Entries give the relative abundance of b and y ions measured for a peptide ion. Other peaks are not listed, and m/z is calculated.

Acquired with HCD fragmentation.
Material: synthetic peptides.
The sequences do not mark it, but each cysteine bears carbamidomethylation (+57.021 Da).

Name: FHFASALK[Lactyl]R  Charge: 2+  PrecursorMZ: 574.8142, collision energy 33
productMz:1001.553, h:1, assignment:y8
productMz:864.494, h:100, assignment:y7
productMz:774.393, h:1, assignment:b7
productMz:717.425, h:45, assignment:y6
productMz:661.309, h:1, assignment:b6
productMz:646.388, h:14, assignment:y5
productMz:559.356, h:4, assignment:y4
productMz:503.240, h:1, assignment:b4
productMz:501.280, h:23, assignment:y8 2+
productMz:488.319, h:2, assignment:y3
productMz:432.203, h:18, assignment:b3
productMz:375.235, h:1, assignment:y2
productMz:285.135, h:73, assignment:b2
productMz:175.119, h:10, assignment:y1

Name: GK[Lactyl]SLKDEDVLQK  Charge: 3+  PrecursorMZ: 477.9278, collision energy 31
productMz:1157.605, h:1, assignment:b10
productMz:1087.599, h:1, assignment:y9
productMz:1044.521, h:4, assignment:b9
productMz:974.515, h:14, assignment:y8
productMz:945.452, h:15, assignment:b8
productMz:846.420, h:29, assignment:y7
productMz:830.425, h:3, assignment:b7
productMz:731.393, h:11, assignment:y6
productMz:687.877, h:2, assignment:y11 2+
productMz:643.335, h:1, assignment:b11 2+
productMz:602.351, h:15, assignment:y5
productMz:587.819, h:100, assignment:y10 2+
productMz:586.356, h:3, assignment:b5
productMz:579.306, h:6, assignment:b10 2+
productMz:544.303, h:10, assignment:y9 2+
productMz:522.764, h:2, assignment:b9 2+
productMz:487.761, h:34, assignment:y8 2+
productMz:487.324, h:26, assignment:y4
productMz:473.230, h:5, assignment:b8 2+
productMz:458.261, h:2, assignment:b4
productMz:423.714, h:1, assignment:y7 2+
productMz:415.716, h:2, assignment:b7 2+
productMz:388.255, h:29, assignment:y3
productMz:351.195, h:7, assignment:b6 2+
productMz:345.177, h:18, assignment:b3
productMz:293.682, h:1, assignment:b5 2+
productMz:275.171, h:18, assignment:y2
productMz:258.145, h:62, assignment:b2
productMz:244.166, h:6, assignment:y4 2+
productMz:173.092, h:2, assignment:b3 2+
productMz:147.113, h:46, assignment:y1
productMz:138.089, h:1, assignment:y2 2+

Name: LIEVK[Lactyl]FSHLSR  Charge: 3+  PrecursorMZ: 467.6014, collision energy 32
productMz:1174.621, h:1, assignment:y9
productMz:1045.579, h:13, assignment:y8
productMz:1026.562, h:1, assignment:b8
productMz:946.510, h:54, assignment:y7
productMz:746.394, h:100, assignment:y6
productMz:644.356, h:31, assignment:y10 2+
productMz:599.326, h:69, assignment:y5
productMz:587.814, h:48, assignment:y9 2+
productMz:523.293, h:34, assignment:y8 2+
productMz:512.294, h:28, assignment:y4
productMz:473.759, h:80, assignment:y7 2+
productMz:455.286, h:1, assignment:b4
productMz:375.235, h:27, assignment:y3
productMz:373.701, h:7, assignment:y6 2+
productMz:356.218, h:5, assignment:b3
productMz:300.167, h:8, assignment:y5 2+
productMz:262.151, h:31, assignment:y2
productMz:256.651, h:5, assignment:y4 2+
productMz:227.175, h:44, assignment:b2
productMz:175.119, h:31, assignment:y1

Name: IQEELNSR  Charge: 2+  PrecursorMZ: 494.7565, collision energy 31
productMz:875.422, h:21, assignment:y7
productMz:747.363, h:100, assignment:y6
productMz:727.362, h:1, assignment:b6
productMz:618.321, h:26, assignment:y5
productMz:500.235, h:1, assignment:b4
productMz:489.278, h:18, assignment:y4
productMz:438.215, h:3, assignment:y7 2+
productMz:376.194, h:14, assignment:y3
productMz:371.193, h:3, assignment:b3
productMz:262.151, h:6, assignment:y2
productMz:242.150, h:33, assignment:b2
productMz:175.119, h:40, assignment:y1

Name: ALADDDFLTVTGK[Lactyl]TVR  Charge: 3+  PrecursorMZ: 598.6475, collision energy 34
productMz:1046.620, h:10, assignment:y9
productMz:933.536, h:32, assignment:y8
productMz:861.399, h:3, assignment:b8
productMz:832.489, h:31, assignment:y7
productMz:748.315, h:9, assignment:b7
productMz:733.420, h:100, assignment:y6
productMz:632.373, h:56, assignment:y5
productMz:601.246, h:6, assignment:b6
productMz:575.351, h:7, assignment:y4
productMz:375.235, h:11, assignment:y3
productMz:371.193, h:3, assignment:b4
productMz:367.214, h:7, assignment:y6 2+
productMz:274.187, h:5, assignment:y2
productMz:256.166, h:5, assignment:b3
productMz:185.128, h:23, assignment:b2
productMz:175.119, h:36, assignment:y1

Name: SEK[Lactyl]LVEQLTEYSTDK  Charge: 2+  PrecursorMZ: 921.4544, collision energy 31
productMz:1425.711, h:18, assignment:y12
productMz:1312.627, h:32, assignment:y11
productMz:1213.558, h:41, assignment:y10
productMz:1084.516, h:19, assignment:y9
productMz:999.536, h:3, assignment:b8
productMz:956.457, h:16, assignment:y8
productMz:886.452, h:3, assignment:b7
productMz:877.938, h:2, assignment:y14 2+
productMz:848.402, h:1, assignment:b14 2+
productMz:843.373, h:23, assignment:y7
productMz:813.417, h:1, assignment:y13 2+
productMz:758.393, h:3, assignment:b6
productMz:742.325, h:11, assignment:y6
productMz:713.359, h:2, assignment:y12 2+
productMz:629.350, h:7, assignment:b5
productMz:613.283, h:12, assignment:y5
productMz:542.761, h:2, assignment:y9 2+
productMz:530.282, h:30, assignment:b4
productMz:450.219, h:25, assignment:y4
productMz:417.198, h:100, assignment:b3
productMz:363.187, h:17, assignment:y3
productMz:262.140, h:24, assignment:y2
productMz:217.082, h:10, assignment:b2
productMz:147.113, h:21, assignment:y1

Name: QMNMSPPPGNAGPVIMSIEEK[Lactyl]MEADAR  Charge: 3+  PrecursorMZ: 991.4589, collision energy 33
productMz:1790.866, h:9, assignment:y15
productMz:1594.745, h:13, assignment:y13
productMz:1481.661, h:43, assignment:y12
productMz:1350.621, h:41, assignment:y11
productMz:1263.589, h:27, assignment:y10
productMz:1191.077, h:10, assignment:y22 2+
productMz:1182.503, h:17, assignment:b12
productMz:1150.505, h:72, assignment:y9
productMz:1142.551, h:17, assignment:y21 2+
productMz:1125.482, h:9, assignment:b11
productMz:1021.462, h:35, assignment:y8
productMz:892.419, h:34, assignment:y7
productMz:692.303, h:42, assignment:y6
productMz:592.222, h:28, assignment:b5
productMz:561.263, h:25, assignment:y5
productMz:505.190, h:9, assignment:b4
productMz:432.220, h:27, assignment:y4
productMz:374.149, h:9, assignment:b3
productMz:361.183, h:19, assignment:y3
productMz:260.106, h:11, assignment:b2
productMz:246.156, h:100, assignment:y2
productMz:175.119, h:43, assignment:y1

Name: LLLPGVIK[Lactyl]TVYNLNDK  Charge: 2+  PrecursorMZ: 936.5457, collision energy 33
productMz:1532.832, h:65, assignment:y13
productMz:1435.779, h:18, assignment:y12
productMz:1378.758, h:10, assignment:y11
productMz:1279.689, h:54, assignment:y10
productMz:1166.605, h:68, assignment:y9
productMz:966.489, h:78, assignment:y8
productMz:865.441, h:27, assignment:y7
productMz:823.462, h:8, assignment:y14 2+
productMz:766.920, h:74, assignment:y13 2+
productMz:766.373, h:46, assignment:y6
productMz:640.348, h:4, assignment:y10 2+
productMz:603.310, h:26, assignment:y5
productMz:593.402, h:10, assignment:b6
productMz:494.334, h:2, assignment:b5
productMz:489.267, h:16, assignment:y4
productMz:376.183, h:24, assignment:y3
productMz:340.259, h:6, assignment:b3
productMz:262.140, h:12, assignment:y2
productMz:227.175, h:100, assignment:b2
productMz:147.113, h:13, assignment:y1